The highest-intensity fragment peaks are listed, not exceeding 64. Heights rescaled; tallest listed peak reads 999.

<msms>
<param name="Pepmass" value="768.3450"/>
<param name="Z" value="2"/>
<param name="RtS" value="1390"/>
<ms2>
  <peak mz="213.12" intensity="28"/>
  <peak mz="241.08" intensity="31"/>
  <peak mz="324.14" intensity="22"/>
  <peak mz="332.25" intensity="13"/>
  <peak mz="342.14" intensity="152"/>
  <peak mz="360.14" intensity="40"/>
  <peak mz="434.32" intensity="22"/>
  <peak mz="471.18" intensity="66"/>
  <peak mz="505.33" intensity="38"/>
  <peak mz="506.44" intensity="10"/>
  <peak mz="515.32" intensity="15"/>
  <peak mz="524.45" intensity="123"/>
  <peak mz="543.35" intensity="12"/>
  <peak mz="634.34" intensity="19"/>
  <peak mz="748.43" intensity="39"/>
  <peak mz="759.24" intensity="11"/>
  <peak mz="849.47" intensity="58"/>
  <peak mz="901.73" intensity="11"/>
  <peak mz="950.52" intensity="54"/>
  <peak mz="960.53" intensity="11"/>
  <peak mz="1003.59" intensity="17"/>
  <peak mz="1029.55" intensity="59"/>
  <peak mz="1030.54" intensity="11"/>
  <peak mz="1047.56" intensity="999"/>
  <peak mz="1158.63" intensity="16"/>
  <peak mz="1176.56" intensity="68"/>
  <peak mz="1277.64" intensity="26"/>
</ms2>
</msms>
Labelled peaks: y4 at 434.32 | y5 +A at 505.33 | y6 +E at 634.34 | y7 +N at 748.43 | y8 +T at 849.47 | y9 +T at 950.52 | y10 +P at 1047.56 | y10^2+ at 524.45 | y11 +E at 1176.56 | y12 +T at 1277.64 | b3 +[Acetyl]-SET at 360.14 | y10-H2O at 1029.55 | y11-H2O at 1158.63 | b2-H2O at 241.08 | b3-H2O at 342.14 | b4-H2O at 471.18 | a3 at 332.25 | y5 iso1 at 506.44
Sequence: [Acetyl]-SETEPTTNEATSAR (confident, 99%)
Monoisotopic mass: 1534.6747 Da
Mass error: +0.5 ppm
Bond coverage: 9 of 13
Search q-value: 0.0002

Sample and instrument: Sample conditions: run type: fraction series; organism: Candidatus Nanohaloarchaeum antarcticus with Halorubrum lacusprofundi (enrichment co-culture); material: cells (whole cell protein extract); extract: SDS-PAGE gel slice, in-gel trypsin digest; fraction: gel slice 52-95 kDa. Cleavage enzyme: trypsin. The instrument was Orbitrap Fusion Lumos. MS2 resolution: low (0.5 m/z tolerance).